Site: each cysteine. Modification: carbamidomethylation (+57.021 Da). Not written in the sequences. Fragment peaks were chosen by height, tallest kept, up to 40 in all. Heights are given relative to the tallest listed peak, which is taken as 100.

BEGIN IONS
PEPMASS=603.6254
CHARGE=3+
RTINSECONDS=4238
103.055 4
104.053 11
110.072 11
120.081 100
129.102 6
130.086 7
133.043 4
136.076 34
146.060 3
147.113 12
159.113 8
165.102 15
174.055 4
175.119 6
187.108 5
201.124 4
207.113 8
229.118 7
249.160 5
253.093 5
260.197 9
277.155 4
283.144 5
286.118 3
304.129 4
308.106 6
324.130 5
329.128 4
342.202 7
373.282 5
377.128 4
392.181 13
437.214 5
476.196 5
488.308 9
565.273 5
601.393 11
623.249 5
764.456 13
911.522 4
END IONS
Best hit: FCSVEMGSFYLDIIK
ID confidence: confident
Calculated monoisotopic mass: 1807.8525 Da | Mass error: +1.0 ppm | Backbone bonds with an ion: 9 of 14 | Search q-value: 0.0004 | Species: Escherichia coli | Precursor neutral mass: 1807.854 Da | Residues whose order the peaks leave open: F1-C2, S3-E5, M6-S8
Fragment annotation: y1 at 147.113; y2 at 260.197; y3 at 373.282; y4 at 488.308; y5 at 601.393; y6 at 764.456; y7 at 911.522; b2 at 308.106; b5 at 623.249; y1-18 at 129.102; y1-17 at 130.086; b3-18 at 377.128; b4-18 at 476.196; int. SV-28 at 159.113; int. SV at 187.108; int. VE-28 at 201.124; int. VE at 229.118; int. YL-28 at 249.160; int. YL at 277.155; int. LDI at 342.202; int. YLD at 392.181; immonium M at 104.053; immonium F at 120.081; immonium C(cam) at 133.043; immonium Y at 136.076

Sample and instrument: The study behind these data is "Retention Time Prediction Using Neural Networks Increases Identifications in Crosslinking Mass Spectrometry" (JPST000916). The biological source of the sample is Escherichia coli. E. coli K-12 lysate SEC-fractionated, crosslinked with DSS, pooled, reduced/alkylated, LysC/trypsin digested, SCX and hSAX fractionated; nano-RP C18 50 cm LC, Q Exactive HF (or Fusion Lumos), top10 stepped-HCD, precursors z=3-6. Conditions of this sample: strain: K-12 BW25113; material: cell lysate (soluble high molecular weight proteome); treatment: crosslinked with disuccinimidyl suberate; extract: SEC fractions pooled, SCX and hSAX fractionation; fraction: SCX 18, hSAX 10. Protein digestion was performed with trypsin.